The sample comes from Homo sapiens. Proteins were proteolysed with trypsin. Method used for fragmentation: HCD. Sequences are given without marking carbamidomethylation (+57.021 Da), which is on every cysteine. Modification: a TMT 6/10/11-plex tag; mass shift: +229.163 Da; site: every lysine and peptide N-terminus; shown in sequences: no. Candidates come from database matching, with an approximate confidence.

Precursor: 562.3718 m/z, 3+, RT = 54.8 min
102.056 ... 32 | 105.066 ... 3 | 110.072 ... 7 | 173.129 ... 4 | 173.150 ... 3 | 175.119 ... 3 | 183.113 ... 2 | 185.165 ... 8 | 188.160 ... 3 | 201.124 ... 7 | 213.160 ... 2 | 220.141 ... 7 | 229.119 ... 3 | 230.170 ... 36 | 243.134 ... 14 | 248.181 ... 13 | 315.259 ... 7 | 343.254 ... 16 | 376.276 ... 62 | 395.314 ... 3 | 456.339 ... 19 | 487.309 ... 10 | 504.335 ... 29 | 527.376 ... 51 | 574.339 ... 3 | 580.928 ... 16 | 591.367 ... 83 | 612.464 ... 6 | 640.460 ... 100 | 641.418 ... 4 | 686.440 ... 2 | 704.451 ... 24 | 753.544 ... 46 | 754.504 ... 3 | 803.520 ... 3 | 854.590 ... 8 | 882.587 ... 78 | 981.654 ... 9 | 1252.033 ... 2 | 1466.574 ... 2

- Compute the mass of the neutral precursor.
  The neutral mass is 1684.094 Da, from (m/z − 1.00728) × 3.

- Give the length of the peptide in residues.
  Peptide length = 11 residues.

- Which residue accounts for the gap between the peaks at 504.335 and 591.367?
  The gap comes to 87.032. The residue that fits is serine (S), residue mass 87.032.

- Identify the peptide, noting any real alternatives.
  * LIALLEVLSQK: confident, 99%

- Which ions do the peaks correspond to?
  imm(E)	102.06
int LS-CO	173.13
int LS-H2O	183.11
int VL-CO	185.17
int LS	201.12
int VL	213.16
int EV	229.12
whole tag	230.17
int LE	243.13
a1	315.26
b1	343.25
y1	376.28
b2	456.34
y2-NH3	487.31
y2	504.34
b3	527.38
y3-NH3	574.34
y3	591.37
a4	612.46
b4	640.46
y4-H2O	686.44
y4	704.45
b5	753.54
y5	803.52
a6	854.59
b6	882.59
b7	981.65

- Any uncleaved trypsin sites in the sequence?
  None were missed.